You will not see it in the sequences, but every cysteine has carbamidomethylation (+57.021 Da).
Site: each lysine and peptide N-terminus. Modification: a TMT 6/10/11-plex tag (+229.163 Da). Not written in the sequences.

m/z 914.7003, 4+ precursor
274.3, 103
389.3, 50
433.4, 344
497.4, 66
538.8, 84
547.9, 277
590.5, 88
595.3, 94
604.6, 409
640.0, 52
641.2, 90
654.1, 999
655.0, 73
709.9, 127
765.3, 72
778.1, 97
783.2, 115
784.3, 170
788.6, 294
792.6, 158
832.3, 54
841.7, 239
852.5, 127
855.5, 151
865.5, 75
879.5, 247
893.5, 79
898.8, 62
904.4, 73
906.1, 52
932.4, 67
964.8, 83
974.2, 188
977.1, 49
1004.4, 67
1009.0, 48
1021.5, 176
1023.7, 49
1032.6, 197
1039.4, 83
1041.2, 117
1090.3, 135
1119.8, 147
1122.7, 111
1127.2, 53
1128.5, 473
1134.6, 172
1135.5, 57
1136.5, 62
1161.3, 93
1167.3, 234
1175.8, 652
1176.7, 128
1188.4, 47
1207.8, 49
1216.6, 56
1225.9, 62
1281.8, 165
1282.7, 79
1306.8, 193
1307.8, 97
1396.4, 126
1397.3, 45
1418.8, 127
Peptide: KYDGATIVPGDQGADYQHFIQQCTDDVR (0.99)
Modified residues: only the fixed ones; Formula: C153[13C]8H245N41[15N]2O52S; Calculated monoisotopic mass: 3654.7779 Da; Cleavages seen: 18 of 27; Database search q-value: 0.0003; Protein match: Coactosin-like protein (Cotl1, B0BNA5); Organism: Rattus norvegicus; Measured neutral mass: 3654.772 Da; Specificity: one end was not made by the enzyme; Stretches of unproven order: K1-D3, G4-A5, G10-D11, G13-D15, Y16-Q17, C23-D25
Matched peaks:
- 274.3: y2+
- 389.3: y3+
- 433.4: b3++
- 497.4: b5++
- 547.9: b6++
- 604.6: b7++
- 654.1: b8++
- 709.9: y11++
- 765.3: y6+
- 784.3: y20+++
- 788.6: b11++
- 792.6: b18+++
- 841.7: b19+++
- 852.5: b12++
- 855.5: y13++
- 865.5: b3+
- 879.5: b20+++
- 893.5: y7+
- 974.2: b15++
- 977.1: y16++
- 1004.4: y8-NH3+
- 1021.5: y8+
- 1041.2: y17++
- 1090.3: b25+++ or y18-NH3++
- 1119.8: b17++
- 1127.2: y19++
- 1128.5: b26+++
- 1134.6: y9+
- 1135.5: y9+ iso1
- 1161.3: b27+++
- 1175.8: y20++
- 1188.4: b18++
- 1207.8: b7+
- 1281.8: y22++ or y10+
- 1306.8: b8+
- 1307.8: b8+ iso1
- 1396.4: y25++
- 1418.8: y11+

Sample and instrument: Source species: Rattus norvegicus. The sample: strain: Han Wistar (RjHan:WI); time: 12 weeks on diet; diet: CDAA and CSAA animals mixed in one TMT plex. The sample was digested using trypsin. Instrument used: Orbitrap Fusion Lumos. Fragmentation used: CID. Low-resolution MS/MS; allow 0.5 m/z on fragment masses.